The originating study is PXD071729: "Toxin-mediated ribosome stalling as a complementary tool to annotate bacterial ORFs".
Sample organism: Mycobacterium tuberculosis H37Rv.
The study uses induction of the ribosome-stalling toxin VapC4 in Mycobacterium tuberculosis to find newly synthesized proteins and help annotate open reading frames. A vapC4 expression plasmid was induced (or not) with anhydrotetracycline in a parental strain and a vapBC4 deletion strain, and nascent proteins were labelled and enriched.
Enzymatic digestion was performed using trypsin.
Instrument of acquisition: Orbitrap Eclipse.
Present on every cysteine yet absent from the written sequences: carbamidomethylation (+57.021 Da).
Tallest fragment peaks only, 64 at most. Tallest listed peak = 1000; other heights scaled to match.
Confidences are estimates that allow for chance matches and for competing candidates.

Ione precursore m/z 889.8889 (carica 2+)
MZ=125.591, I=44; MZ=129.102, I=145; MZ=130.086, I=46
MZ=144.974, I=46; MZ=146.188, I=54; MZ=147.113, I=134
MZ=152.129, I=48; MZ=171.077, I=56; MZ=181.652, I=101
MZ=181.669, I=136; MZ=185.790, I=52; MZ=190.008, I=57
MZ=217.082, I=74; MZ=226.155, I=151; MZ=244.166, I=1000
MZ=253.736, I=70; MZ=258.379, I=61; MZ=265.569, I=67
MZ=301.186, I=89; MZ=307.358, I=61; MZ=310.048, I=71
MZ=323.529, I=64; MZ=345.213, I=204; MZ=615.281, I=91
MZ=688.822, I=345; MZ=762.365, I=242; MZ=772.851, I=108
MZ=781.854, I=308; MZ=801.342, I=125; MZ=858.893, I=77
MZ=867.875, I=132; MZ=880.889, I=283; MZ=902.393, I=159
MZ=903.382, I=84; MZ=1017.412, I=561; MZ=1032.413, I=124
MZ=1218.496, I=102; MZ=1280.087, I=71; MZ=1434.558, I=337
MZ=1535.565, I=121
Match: TDADERVDDGTGSDTPK
Confidence: strong
Modified residues: none
Chemical formula: C69H111N21O34
Monoisotopic mass: 1777.7602 Da
Explained intensity: 67%
Bond coverage: 7 of 16
Protein: DUF3039 domain-containing protein (Rv2708c, I6X562)
Position in protein: 12-28
Organism: Mycobacterium tuberculosis
Annotation: 129.10 (y1-H2O), 130.09 (y1-NH3), 147.11 (y1), 217.08 (b2), 226.16 (y2-H2O), 244.17 (y2), 345.21 (y3), 688.82 (y13^2+), 762.37 (y8), 772.85 (y15-H2O^2+), 781.85 (y15^2+), 880.89 (prec-H2O^2+), 902.39 (b8), 1017.41 (b9), 1434.56 (b14)